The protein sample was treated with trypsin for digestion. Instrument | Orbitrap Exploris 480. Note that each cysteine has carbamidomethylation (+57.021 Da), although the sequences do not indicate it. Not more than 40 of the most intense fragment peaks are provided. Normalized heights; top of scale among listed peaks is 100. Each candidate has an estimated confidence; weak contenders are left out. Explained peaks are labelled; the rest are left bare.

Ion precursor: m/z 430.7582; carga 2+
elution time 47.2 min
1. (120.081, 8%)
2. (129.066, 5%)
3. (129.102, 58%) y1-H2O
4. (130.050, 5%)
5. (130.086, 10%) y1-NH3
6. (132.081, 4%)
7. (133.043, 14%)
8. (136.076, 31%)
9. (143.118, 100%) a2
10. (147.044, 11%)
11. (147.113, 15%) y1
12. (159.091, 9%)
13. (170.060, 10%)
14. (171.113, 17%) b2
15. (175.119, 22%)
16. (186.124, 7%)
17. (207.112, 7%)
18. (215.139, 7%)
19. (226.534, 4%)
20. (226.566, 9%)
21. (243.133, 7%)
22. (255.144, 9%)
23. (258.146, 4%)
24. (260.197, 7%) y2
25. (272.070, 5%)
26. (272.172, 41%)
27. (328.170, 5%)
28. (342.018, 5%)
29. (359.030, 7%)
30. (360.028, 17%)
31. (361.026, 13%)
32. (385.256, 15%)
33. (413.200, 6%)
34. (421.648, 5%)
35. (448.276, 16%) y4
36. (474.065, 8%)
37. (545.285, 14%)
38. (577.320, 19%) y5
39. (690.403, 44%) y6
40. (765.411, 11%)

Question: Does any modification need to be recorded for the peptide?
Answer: No, there is none to report.

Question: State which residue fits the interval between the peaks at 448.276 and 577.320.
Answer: A gap of 129.044 fits glutamate (E), residue mass 129.043.

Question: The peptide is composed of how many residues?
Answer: It has 8 residues.

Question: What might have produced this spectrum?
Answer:
1) GILESTLK: 0.99

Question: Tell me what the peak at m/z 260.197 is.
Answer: It is y2 at m/z 260.197: the last 2 residues (LK), charge 1+.

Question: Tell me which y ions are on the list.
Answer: y1, y2, y4, y5 and y6.

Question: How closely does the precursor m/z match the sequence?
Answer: Since the calculated m/z is 430.7580, the error works out to +0.4 ppm.